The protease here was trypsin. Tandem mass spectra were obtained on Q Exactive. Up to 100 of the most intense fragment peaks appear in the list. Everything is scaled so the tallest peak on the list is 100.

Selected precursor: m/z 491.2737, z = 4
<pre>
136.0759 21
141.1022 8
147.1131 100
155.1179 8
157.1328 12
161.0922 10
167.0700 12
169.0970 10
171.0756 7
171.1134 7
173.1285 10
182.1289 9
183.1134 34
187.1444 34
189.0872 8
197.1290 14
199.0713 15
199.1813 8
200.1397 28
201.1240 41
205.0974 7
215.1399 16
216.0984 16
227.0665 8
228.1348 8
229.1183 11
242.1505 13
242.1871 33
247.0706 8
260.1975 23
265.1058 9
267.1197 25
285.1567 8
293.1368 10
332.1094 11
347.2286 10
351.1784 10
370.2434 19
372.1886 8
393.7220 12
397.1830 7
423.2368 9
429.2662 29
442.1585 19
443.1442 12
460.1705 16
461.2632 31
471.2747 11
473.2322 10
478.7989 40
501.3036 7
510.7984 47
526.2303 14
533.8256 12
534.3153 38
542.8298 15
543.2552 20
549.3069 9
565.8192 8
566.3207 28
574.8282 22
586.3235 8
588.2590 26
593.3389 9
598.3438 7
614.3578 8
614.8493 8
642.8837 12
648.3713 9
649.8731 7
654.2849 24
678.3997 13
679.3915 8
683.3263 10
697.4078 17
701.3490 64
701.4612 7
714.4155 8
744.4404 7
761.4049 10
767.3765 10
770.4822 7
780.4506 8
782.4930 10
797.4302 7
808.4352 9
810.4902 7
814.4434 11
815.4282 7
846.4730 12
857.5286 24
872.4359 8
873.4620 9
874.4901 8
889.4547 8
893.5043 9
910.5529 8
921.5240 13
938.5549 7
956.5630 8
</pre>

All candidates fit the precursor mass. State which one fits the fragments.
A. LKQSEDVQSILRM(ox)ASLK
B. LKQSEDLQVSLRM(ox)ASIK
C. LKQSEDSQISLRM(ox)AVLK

LKQSEDLQVSLRM(ox)ASIK, listed as B. Totals of matched b and y ions: 9 for A, 14 for B and 7 for C.

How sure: 0.99
Fragment matches: 147.1131 y1, 201.1240 y4-17^2+, 242.1871 b2, 260.1975 y2, 332.1094 int(SED), 347.2286 y3, 351.1784 b6^2+, 370.2434 b3, 429.2662 y8-64^2+, 460.1705 int(QSED), 461.2632 y8^2+, 478.7989 y9-64^2+, 501.3036 y5-64, 510.7984 y9^2+, 542.8298 y10-64^2+, 565.8192 y10-18^2+, 566.3207 y10-17^2+, 574.8282 y10^2+, 586.3235 b5, 701.3490 b6, 808.4352 b14^2+, 814.4434 b7, 857.5286 y8-64, 921.5240 y8